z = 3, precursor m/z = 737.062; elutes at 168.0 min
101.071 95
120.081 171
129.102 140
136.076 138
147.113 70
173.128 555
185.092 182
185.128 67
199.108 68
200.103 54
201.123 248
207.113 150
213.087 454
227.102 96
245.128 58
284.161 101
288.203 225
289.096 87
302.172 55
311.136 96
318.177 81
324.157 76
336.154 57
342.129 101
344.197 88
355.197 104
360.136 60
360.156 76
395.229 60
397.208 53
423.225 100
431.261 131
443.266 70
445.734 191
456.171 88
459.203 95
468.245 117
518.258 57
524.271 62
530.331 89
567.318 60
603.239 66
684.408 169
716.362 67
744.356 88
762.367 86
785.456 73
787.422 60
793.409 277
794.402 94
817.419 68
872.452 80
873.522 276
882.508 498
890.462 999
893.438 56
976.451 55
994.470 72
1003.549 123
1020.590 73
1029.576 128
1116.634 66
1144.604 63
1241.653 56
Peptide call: SITAYVC[Carbamidomethyl]QAVIIPPEVTGYK - high
Mods: carbamidomethylation on C7
Formula: C101H161N23O30S
Backbone bonds with an ion: 10 of 19
Observed mass: 2208.164 Da
Ions assigned:
147.113	y1
468.245	y4
567.318	y5
284.161	y5++
793.409	y7
397.208	y7++
890.462	y8
445.734	y8++
1003.549	y9
1116.634	y10
201.123	b2
302.172	b3
994.470	b9
129.102	y1-H2O
872.452	y8-H2O
355.197	b4-H2O
518.258	b5-H2O
976.451	b9-H2O
173.128	a2
199.108	internal-PE-CO
200.103	internal-QA
227.102	internal-PE
289.096	internal-C[Carbamidomethyl]Q
324.157	internal-PPE
336.154	internal-TAY
360.136	internal-C[Carbamidomethyl]QA
423.225	internal-PPEV
459.203	internal-VC[Carbamidomethyl]QA
524.271	internal-PPEVT
101.071	imm(Q)
136.076	imm(Y)

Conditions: Organism of origin: Homo sapiens. Experimental condition: material: breast tumour tissue (FFPE) spiked with super-SILAC mix. Protease: trypsin. Note that fragmentation was by HCD.